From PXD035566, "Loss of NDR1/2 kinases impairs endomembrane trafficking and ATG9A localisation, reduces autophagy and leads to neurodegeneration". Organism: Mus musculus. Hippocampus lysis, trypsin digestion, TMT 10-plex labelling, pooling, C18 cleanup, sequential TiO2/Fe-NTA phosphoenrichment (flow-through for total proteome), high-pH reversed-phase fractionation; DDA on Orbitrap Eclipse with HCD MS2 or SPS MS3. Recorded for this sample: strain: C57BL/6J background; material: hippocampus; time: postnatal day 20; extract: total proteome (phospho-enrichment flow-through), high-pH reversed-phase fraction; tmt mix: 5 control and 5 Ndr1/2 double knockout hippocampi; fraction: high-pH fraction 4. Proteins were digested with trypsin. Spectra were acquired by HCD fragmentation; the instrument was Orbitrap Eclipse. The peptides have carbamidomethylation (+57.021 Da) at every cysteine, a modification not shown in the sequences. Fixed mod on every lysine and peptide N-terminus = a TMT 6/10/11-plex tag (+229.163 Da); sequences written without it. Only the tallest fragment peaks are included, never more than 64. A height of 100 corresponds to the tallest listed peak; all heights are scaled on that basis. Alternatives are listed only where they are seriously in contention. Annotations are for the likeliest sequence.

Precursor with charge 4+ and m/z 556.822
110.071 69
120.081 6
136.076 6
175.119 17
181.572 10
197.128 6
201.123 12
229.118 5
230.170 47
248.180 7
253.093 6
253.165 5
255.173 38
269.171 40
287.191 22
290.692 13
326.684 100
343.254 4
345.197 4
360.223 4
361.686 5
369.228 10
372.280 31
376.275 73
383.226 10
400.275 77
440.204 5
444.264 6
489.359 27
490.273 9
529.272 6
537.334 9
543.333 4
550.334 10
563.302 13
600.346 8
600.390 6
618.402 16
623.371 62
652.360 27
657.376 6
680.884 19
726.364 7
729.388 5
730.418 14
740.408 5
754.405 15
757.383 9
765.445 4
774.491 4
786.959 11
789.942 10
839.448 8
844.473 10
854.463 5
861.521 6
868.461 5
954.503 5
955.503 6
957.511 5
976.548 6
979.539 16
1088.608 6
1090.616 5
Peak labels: y1 +K 376.275; y2 +I 489.359; y3 +E 618.402; y5 +GV 774.491; y6 +S 861.521; y7 +D 976.548; y9++ +IR 623.371; y10++ +D 680.884; y11++ +V 730.418; y12++ +L 786.959; y13++ +D 844.473; b1 +G 287.191; b2 +L 400.275; b3 +H 537.334; b3++ 269.171; b4 +D 652.360; b4++ 326.684; b5 +L 765.445; b5++ 383.226; b7 +VD 979.539; b7++ 490.273; b12++ 754.405; b14++ +VE 868.461; y3-H2O 600.390; a2 372.280; DL-CO internal 201.123; DL internal 229.118; HD internal 253.093; imm(H) 110.071; tag ion 230.170
First choice: GLHDLVDIRDSGVEIK, 99%
Formula: C92[13C]8H168N24[15N]2O30
Calculated mass: 2223.2629 Da
Explained intensity: 74%
Backbone bonds with an ion: 14 of 15
Source protein: Bromodomain-containing protein 8 (Brd8, Q8R3B7)
Neutral mass: 2223.259 Da
Order taken from the database: I8-R9